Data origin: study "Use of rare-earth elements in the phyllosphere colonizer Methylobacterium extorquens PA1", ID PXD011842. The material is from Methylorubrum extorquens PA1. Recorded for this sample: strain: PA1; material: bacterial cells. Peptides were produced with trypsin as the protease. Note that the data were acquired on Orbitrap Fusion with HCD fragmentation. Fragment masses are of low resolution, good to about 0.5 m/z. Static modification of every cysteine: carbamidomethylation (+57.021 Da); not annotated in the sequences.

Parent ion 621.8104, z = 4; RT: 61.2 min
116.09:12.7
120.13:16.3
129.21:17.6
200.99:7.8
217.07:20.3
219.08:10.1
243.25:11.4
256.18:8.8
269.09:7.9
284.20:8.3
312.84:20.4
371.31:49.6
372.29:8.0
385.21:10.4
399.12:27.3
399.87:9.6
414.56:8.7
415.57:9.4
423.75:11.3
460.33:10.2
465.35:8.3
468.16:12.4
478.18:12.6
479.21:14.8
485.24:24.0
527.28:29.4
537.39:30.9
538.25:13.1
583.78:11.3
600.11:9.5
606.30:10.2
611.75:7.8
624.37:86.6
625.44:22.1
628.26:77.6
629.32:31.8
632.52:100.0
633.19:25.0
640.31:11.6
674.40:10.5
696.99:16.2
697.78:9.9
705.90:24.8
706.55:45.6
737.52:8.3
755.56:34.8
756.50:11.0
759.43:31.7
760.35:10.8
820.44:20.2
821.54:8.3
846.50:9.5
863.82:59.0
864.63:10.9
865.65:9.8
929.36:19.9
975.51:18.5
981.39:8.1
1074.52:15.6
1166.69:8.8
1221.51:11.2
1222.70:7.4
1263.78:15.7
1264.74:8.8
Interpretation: RVDPCMSEVFPWDKIPAAHTK
Match probability: 99%
Precursor mass error: +1.4 ppm
Bond coverage: 14 of 20
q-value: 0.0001
Taxon: Methylorubrum extorquens
Residues the ladder does not order: R1-V2, P4-C5, W12-D13, H19-K21
Explained peaks:
116.09:12.7 <?>
120.13:16.3 <F immonium>
129.21:17.6 <a1 or y1-H2O>
200.99:7.8 <?>
217.07:20.3 <?>
219.08:10.1 <?>
243.25:11.4 <?>
256.18:8.8 <b2>
269.09:7.9 <?>
284.20:8.3 <?>
312.84:20.4 <y6^2>
371.31:49.6 <b3>
372.29:8.0 <b3 iso1>
385.21:10.4 <y3>
399.12:27.3 <?>
399.87:9.6 <?>
414.56:8.7 <?>
415.57:9.4 <?>
423.75:11.3 <b7^2>
460.33:10.2 <?>
465.35:8.3 <?>
468.16:12.4 <?>
478.18:12.6 <?>
479.21:14.8 <?>
485.24:24.0 <?>
527.28:29.4 <y5>
537.39:30.9 <?>
538.25:13.1 <?>
583.78:11.3 <?>
600.11:9.5 <?>
606.30:10.2 <?>
611.75:7.8 <b10^2>
624.37:86.6 <y6>
625.44:22.1 <y6 iso1>
628.26:77.6 <b5>
629.32:31.8 <b5 iso1>
632.52:100.0 <y11^2>
633.19:25.0 <?>
640.31:11.6 <?>
674.40:10.5 <?>
696.99:16.2 <y12-H2O^2>
697.78:9.9 <?>
705.90:24.8 <y12^2>
706.55:45.6 <?>
737.52:8.3 <y7>
755.56:34.8 <y13^2>
756.50:11.0 <?>
759.43:31.7 <b6>
760.35:10.8 <b6 iso1>
820.44:20.2 <?>
821.54:8.3 <?>
846.50:9.5 <b7>
863.82:59.0 <y15^2>
864.63:10.9 <?>
865.65:9.8 <y8>
929.36:19.9 <y16^2>
975.51:18.5 <b8>
981.39:8.1 <?>
1074.52:15.6 <b9>
1166.69:8.8 <y10>
1221.51:11.2 <b10>
1222.70:7.4 <b10 iso1>
1263.78:15.7 <y11>
1264.74:8.8 <y11 iso1>